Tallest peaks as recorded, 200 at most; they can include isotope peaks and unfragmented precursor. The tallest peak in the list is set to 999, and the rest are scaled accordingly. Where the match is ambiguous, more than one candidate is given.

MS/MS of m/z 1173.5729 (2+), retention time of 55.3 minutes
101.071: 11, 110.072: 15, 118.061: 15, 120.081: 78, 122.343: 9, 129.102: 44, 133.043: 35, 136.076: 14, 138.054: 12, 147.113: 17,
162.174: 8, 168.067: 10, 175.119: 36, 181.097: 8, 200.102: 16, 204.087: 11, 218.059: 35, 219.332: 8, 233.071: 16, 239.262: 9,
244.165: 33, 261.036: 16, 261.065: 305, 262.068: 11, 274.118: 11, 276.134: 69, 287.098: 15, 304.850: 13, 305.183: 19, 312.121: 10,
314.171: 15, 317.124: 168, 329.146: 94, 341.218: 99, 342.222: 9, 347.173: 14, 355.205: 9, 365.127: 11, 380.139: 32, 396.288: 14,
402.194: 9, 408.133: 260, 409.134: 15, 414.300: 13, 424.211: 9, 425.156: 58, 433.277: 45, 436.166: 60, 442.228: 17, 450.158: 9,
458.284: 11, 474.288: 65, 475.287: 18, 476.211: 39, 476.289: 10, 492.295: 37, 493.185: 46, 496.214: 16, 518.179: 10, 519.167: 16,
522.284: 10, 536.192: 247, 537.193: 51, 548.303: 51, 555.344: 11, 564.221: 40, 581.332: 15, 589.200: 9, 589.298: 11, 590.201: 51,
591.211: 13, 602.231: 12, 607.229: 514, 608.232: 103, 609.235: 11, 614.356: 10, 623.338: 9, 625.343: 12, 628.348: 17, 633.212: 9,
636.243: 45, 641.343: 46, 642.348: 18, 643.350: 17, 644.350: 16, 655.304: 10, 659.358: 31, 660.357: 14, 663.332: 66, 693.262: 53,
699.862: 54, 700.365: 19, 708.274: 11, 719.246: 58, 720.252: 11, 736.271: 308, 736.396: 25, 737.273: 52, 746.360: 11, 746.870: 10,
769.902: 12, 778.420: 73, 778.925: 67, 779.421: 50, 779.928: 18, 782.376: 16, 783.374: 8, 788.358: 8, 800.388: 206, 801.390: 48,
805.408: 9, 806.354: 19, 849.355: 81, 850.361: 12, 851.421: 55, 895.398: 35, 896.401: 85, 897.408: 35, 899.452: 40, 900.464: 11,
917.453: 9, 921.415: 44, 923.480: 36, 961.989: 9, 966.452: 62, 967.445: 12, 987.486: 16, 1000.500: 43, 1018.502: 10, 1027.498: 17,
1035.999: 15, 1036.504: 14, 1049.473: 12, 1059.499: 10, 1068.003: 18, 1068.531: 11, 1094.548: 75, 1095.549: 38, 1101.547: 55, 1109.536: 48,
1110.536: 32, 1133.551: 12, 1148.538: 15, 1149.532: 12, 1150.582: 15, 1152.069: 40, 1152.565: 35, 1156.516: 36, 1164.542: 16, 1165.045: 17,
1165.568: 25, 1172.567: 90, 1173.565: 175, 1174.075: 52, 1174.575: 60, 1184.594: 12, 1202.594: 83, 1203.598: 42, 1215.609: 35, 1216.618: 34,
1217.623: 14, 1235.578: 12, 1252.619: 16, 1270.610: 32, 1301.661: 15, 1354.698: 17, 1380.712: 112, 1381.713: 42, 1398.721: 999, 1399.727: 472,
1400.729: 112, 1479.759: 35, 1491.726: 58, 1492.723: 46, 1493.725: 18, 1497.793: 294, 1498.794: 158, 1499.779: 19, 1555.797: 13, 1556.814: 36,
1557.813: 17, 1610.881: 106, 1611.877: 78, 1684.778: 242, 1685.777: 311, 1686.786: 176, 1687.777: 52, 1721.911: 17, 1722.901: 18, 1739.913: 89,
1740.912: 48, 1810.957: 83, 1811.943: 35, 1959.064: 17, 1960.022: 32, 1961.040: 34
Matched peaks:
m/z 101.071: imm Q
m/z 110.072: imm H
m/z 120.081: imm F
m/z 129.102: y1-H2O
m/z 133.043: imm C(cam)
m/z 147.113: y1
m/z 200.102: int QA
m/z 233.071: a2
m/z 261.065: b2
m/z 262.068: b2 13C
m/z 276.134: int FQ
m/z 305.183: y3
m/z 314.171: int AEI
m/z 329.146: int QAE
m/z 347.173: int FQA
m/z 380.139: a3
m/z 408.133: b3
m/z 409.134: b3 13C
m/z 433.277: y4
m/z 436.166: int C[Carbamidomethyl]FQ
m/z 442.228: int QAEI
m/z 476.211: int FQAE
m/z 496.214: int HDDK
m/z 518.179: b4-H2O
m/z 519.167: b4-NH3
m/z 536.192: b4
m/z 537.193: b4 13C
m/z 548.303: y5
m/z 590.201: b5-NH3
m/z 607.229: b5
m/z 608.232: b5 13C
m/z 609.235: b5 13C2
m/z 663.332: y6
m/z 699.862: y13 2+
m/z 700.365: y13 2+ 13C
m/z 708.274: a6
m/z 719.246: b6-NH3
m/z 720.252: b6-NH3 13C
m/z 736.271: b6
m/z 737.273: b6 13C
m/z 782.376: y7-H2O
m/z 783.374: y7-H2O 13C
m/z 800.388: y7
m/z 801.390: y7 13C
m/z 849.355: b7
m/z 850.361: b7 13C
m/z 899.452: y8
m/z 900.464: y8 13C
m/z 1000.500: y9
m/z 1101.547: y10
m/z 1173.565: precursor 2+
m/z 1174.075: precursor 2+ 13C
m/z 1174.575: precursor 2+ 13C2
m/z 1184.594: y11-H2O
m/z 1202.594: y11
m/z 1203.598: y11 13C
m/z 1301.661: y12
m/z 1380.712: y13-H2O
m/z 1381.713: y13-H2O 13C
m/z 1398.721: y13
m/z 1399.727: y13 13C
m/z 1400.729: y13 13C2
m/z 1497.793: y14
m/z 1498.794: y14 13C
m/z 1610.881: y15
m/z 1611.877: y15 13C
m/z 1721.911: y16-H2O
m/z 1722.901: y16-H2O 13C
m/z 1739.913: y16
m/z 1740.912: y16 13C
m/z 1810.957: y17
Candidate: [Carbamyl]-GC[Carbamidomethyl]FQAEIVPVTTTVHDDKGTK (confidence 99%)
Calculated mass: 2345.1322 Da
Error: -0.4 ppm
Cleavages seen: 18 of 20
Source protein: 3-ketoacyl-CoA thiolase, peroxisomal (ACAA1, P09110)
Position in protein: 217-237
Species: Homo sapiens
Residues the ladder does not order: G1-C2, G19-T20

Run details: The sample was prepared from Homo sapiens. Conditions of this sample: material: liver tissue; method: LC-MS/MS, Q Exactive HF. Proteolysis: trypsin. The technique used to fragment the peptides was HCD.